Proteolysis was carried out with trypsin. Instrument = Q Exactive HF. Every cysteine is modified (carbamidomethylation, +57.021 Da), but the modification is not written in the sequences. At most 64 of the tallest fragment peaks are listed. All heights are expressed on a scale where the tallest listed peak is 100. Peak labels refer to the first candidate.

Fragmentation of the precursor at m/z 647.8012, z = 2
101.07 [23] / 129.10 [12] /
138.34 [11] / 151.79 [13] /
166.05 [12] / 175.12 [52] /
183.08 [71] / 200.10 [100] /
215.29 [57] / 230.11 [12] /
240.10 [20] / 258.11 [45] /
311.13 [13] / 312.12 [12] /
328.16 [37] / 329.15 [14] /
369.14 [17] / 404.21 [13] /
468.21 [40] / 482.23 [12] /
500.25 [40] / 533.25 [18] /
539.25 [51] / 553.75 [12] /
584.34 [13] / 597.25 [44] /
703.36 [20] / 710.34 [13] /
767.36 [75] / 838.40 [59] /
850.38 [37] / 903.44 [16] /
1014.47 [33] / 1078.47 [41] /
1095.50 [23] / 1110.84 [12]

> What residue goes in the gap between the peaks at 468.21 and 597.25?
The observed gap, 129.04, agrees with the residue mass of glutamate (E), 129.04.

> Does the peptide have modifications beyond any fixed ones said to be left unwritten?
Yes, oxidation on M10.

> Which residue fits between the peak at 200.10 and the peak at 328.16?
Here the gap is 128.06, a match for glutamine (Q) with its residue mass of 128.06.

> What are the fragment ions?
y4: 468.21
y5: 597.25
y6: 710.34
y7: 767.36
y8: 838.40
y10: 1095.50
b2: 200.10
b3: 328.16
y1-H2O: 129.10
y4-CH4SO: 404.21
y5-CH4SO: 533.25
y7-CH4SO: 703.36
y9-CH4SO: 903.44
y10-NH3: 1078.47
y10-H2O++: 539.25
b2-NH3: 183.08
b3-NH3: 311.13
int. QE-CO: 230.11
int. QE-H2O: 240.10
int. QE: 258.11
int. QEA: 329.15
imm(Q): 101.07

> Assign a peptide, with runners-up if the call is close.
- AQQEAGLESM[Oxidation]SK | 0.99

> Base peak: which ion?
What appears at m/z 200.10 is b2, namely the first 2 residues (AQ), charge 1+.